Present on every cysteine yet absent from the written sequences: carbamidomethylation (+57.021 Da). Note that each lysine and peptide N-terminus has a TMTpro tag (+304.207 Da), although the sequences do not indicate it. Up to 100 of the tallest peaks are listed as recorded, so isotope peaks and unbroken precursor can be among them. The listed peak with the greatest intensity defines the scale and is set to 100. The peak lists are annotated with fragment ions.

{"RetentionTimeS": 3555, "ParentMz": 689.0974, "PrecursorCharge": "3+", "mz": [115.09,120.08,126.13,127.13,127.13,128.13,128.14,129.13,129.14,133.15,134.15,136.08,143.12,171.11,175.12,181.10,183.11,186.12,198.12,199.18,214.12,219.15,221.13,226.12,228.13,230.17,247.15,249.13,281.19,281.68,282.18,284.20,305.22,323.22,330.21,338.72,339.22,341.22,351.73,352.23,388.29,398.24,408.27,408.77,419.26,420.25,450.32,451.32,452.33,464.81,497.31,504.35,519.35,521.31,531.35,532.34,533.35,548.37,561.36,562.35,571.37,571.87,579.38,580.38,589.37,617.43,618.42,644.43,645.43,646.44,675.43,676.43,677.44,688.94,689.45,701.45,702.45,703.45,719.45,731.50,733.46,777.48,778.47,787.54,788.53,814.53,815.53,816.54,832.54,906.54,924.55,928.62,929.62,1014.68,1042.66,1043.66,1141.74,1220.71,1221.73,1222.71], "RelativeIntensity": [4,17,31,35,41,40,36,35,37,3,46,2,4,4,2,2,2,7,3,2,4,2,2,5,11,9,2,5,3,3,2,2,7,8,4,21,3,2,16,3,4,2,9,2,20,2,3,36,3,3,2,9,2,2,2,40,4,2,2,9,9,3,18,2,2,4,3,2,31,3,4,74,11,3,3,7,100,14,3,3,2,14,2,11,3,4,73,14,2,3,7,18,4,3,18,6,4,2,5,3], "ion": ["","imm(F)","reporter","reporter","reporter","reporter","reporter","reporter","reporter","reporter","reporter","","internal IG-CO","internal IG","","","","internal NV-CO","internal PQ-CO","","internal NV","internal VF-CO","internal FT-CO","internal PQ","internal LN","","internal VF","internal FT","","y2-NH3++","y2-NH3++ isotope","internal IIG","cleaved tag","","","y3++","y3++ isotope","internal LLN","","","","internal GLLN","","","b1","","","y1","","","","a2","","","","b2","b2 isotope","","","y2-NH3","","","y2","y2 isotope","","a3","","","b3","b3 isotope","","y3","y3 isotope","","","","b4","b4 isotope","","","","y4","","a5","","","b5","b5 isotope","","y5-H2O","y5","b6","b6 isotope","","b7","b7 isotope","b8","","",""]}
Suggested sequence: NIIGLLNVFTPQK
Match probability: 99%
Molecular formula: C84[13C]14H163N19[15N]4O24
Taxon: Mus musculus
Observed mass: 2064.270 Da

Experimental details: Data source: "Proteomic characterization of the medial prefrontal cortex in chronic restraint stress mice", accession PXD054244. Sampled organism(s): Mus musculus. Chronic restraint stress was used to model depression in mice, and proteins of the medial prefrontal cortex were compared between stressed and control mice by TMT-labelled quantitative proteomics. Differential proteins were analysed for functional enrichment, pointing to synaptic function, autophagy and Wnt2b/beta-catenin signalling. Conditions of this sample: material: medial prefrontal cortex. Digestion protease: trypsin. The instrument used was Orbitrap Fusion Lumos.